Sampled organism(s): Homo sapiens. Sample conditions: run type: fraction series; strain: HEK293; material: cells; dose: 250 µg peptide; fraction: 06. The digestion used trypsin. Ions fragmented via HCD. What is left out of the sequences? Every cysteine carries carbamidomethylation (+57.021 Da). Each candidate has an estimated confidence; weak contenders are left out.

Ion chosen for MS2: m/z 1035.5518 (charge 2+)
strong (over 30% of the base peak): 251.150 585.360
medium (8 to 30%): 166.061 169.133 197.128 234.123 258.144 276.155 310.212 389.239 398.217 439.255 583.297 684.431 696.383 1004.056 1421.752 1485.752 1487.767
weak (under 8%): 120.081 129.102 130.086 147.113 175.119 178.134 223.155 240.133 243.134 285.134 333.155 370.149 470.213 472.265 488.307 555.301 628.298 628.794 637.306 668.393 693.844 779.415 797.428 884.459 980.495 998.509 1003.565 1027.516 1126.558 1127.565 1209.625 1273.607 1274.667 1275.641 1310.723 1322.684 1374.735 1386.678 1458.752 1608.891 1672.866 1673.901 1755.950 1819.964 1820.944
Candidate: IHFGQITSNQM(+15.99)LVPVIEK (99%)
Modified residues: oxidation on M11 | Calculated mass: 2069.0979 Da | Precursor mass error: -4.3 ppm | Cleavages seen: 15 of 17 | Protein match: WD repeat-containing protein 3 (WDR3, Q9UNX4)
Interpreted peaks:
y1: 147.113
y2: 276.155
y3: 389.239
y4: 488.307
y5: 585.360
y6: 684.431
y12: 1374.735
y16: 1819.964
b2: 251.150
b3: 398.217
b5: 583.297
b6: 696.383
b7: 797.428
b8: 884.459
b9: 998.509
b10: 1126.558
b11: 1273.607
b11^2+: 637.306
b12: 1386.678
b12^2+: 693.844
b13: 1485.752
y1-H2O: 129.102
y1-NH3: 130.086
y2-H2O: 258.144
y12-CH4SO: 1310.723
y15-CH4SO: 1608.891
b7-H2O: 779.415
b9-H2O: 980.495
b11-H2O^2+: 628.298
b11-NH3^2+: 628.794
b12-CH4SO: 1322.684
b13-CH4SO: 1421.752
a2: 223.155
a5: 555.301
int. VP-CO: 169.133
int. VP: 197.128
int. IE: 243.134
int. HF: 285.134
int. LVP: 310.212
int. FGQ: 333.155
int. PVIE: 439.255
int. HFGQ: 470.213
imm(F): 120.081
b10 iso1: 1127.565